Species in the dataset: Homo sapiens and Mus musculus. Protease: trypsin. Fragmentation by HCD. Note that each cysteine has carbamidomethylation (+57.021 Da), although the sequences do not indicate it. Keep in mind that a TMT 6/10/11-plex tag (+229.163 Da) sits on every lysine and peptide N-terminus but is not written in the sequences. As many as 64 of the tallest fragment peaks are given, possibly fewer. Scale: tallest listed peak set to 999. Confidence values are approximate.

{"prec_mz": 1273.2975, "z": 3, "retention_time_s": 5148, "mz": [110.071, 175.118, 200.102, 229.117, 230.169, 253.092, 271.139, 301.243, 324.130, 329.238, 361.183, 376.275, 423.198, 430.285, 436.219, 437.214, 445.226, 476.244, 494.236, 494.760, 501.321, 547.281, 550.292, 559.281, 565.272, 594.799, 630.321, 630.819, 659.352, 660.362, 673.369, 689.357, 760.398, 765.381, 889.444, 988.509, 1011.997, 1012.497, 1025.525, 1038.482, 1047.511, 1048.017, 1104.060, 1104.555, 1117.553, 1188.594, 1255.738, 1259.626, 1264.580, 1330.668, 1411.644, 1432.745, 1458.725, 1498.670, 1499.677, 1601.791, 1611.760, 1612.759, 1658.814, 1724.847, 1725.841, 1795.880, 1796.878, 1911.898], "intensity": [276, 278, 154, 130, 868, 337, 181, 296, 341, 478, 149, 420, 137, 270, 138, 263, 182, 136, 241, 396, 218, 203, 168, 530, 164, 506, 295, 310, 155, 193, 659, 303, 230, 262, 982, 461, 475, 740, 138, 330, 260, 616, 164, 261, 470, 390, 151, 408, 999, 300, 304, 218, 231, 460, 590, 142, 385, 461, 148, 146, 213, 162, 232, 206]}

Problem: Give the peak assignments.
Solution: y1 +R (175.118); y3 +GE (361.183); y6 +TQV (689.357); y9 +GYE (1038.482); y11 +PE (1264.580); y12 +F (1411.644); y13 +S (1498.670); y14 +L (1611.760); y15 +I (1724.847); y16 +A (1795.880); b1 +V (329.238); b2 +T (430.285); b3 +A (501.321); b5 +GD (673.369); b6 +S (760.398); b7 +E (889.444); b8 +V (988.509); b9 +E (1117.553); b10 +A (1188.594); b11 +A (1259.626); b12 +A (1330.668); b13 +Q (1458.725); b19^2+ (1011.997); b20^2+ +A (1047.511); b21^2+ +I (1104.060); a1 (301.243); AQ internal (200.102); EV internal (229.117); HD internal (253.092); AAQ internal (271.139); HDA internal (324.130); GIHD internal (423.198); IHDA internal (437.214); Imm-H (110.071); cleaved tag (230.169); b19^2+ isotope (1012.497); b20^2+ isotope (1048.017); b21^2+ isotope (1104.555); y13 isotope (1499.677); y14 isotope (1612.759); y15 isotope (1725.841); y16 isotope (1796.878)

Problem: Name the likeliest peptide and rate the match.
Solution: VTAGDSEVEAAAQAAGIHDAILSFPEGYETQVGER (confident, 99%)